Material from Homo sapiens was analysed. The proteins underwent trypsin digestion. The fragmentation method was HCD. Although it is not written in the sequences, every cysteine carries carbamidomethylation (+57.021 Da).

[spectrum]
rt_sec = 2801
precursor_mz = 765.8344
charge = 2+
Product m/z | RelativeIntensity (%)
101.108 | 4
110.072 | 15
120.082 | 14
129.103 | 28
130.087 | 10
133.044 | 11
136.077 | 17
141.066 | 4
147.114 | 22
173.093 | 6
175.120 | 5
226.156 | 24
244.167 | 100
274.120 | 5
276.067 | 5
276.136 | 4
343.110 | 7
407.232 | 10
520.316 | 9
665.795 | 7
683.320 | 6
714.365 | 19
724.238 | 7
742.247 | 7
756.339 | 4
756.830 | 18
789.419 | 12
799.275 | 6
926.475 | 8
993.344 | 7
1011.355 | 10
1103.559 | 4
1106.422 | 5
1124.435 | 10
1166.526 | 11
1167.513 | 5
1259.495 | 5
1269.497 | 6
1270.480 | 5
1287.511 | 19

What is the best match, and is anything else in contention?
1. EACDQ[Deamidated]HGPDLYPK (99%)

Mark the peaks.
147.11 y1, 244.17 y2, 407.23 y3, 520.32 y4, 789.42 y7, 926.48 y8, 665.80 y11 2+, 742.25 b6, 799.28 b7, 1011.36 b9, 1124.44 b10, 1287.51 b11, 129.10 y1-H2O, 130.09 y1-NH3, 226.16 y2-H2O, 343.11 b3-H2O, 724.24 b6-H2O, 993.34 b9-H2O, 1106.42 b10-H2O, 1269.50 b11-H2O, 1270.48 b11-NH3, 173.09 a2, 756.83 prec-H2O 2+, 276.07 int. CD, 101.11 imm(K), 110.07 imm(H), 133.04 imm(C(cam)), 136.08 imm(Y)

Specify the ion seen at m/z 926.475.
Peak at m/z 926.475, assigned y8: the last 8 residues (HGPDLYPK), charge 1+.

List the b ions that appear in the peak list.
b6, b7, b9, b10 and b11.

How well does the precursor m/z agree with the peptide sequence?
Theoretical m/z 765.8301; mass error +5.6 ppm.